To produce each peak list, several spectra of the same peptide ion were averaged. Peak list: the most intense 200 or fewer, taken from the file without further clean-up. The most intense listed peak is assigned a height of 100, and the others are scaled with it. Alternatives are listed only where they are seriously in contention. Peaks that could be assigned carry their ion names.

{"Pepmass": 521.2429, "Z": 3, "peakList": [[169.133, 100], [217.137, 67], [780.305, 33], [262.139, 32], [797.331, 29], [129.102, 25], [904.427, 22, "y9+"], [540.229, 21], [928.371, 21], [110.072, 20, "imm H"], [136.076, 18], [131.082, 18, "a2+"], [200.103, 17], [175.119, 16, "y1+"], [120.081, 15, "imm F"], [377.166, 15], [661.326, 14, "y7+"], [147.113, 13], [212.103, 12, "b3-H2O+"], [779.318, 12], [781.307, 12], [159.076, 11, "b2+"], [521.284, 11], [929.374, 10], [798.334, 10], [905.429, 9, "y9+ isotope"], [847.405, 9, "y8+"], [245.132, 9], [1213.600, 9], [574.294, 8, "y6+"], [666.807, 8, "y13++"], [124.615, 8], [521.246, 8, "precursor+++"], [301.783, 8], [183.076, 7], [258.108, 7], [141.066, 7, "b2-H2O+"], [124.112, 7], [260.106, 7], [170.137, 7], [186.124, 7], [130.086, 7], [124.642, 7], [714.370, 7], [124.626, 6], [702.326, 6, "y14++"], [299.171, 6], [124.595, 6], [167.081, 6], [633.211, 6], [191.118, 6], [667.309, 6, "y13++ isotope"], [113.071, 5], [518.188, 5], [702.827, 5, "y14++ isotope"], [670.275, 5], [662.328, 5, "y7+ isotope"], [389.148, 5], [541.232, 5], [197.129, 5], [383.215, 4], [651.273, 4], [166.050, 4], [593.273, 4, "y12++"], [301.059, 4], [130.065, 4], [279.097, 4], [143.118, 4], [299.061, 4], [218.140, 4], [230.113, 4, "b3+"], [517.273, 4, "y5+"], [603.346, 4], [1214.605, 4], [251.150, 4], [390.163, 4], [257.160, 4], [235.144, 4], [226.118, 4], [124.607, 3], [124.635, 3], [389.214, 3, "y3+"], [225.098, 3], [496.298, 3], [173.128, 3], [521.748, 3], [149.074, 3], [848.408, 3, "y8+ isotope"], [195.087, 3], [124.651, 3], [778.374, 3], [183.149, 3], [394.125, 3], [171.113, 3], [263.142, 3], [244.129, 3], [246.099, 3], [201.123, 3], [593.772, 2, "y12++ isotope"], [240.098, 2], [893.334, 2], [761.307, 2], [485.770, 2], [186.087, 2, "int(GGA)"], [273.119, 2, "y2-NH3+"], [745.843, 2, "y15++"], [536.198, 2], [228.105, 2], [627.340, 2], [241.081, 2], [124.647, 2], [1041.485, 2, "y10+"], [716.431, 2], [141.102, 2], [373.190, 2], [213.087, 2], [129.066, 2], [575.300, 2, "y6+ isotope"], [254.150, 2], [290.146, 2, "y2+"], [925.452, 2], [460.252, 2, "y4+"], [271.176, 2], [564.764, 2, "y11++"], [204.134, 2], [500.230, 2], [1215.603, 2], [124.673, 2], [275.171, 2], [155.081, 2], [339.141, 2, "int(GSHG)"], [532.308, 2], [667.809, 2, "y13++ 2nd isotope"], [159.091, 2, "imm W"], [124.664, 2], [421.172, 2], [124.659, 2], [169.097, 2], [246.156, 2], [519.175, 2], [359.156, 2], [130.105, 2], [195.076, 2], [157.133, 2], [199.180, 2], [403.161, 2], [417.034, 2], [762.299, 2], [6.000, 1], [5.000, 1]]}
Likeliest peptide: ASAFGSHGWSGGAVDR [secure]
Modified residues: none | Chemical formula: C67H96N22O22 | Intensity explained: 23% | Protein: Anaerobic nitric oxide reductase flavorubredoxin (norV, Q46877) | Protein positions: 340-355 | Species: Escherichia coli | Stretches of unproven order: none

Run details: The biological source of the sample is Escherichia coli. Fragmentation was carried out by HCD.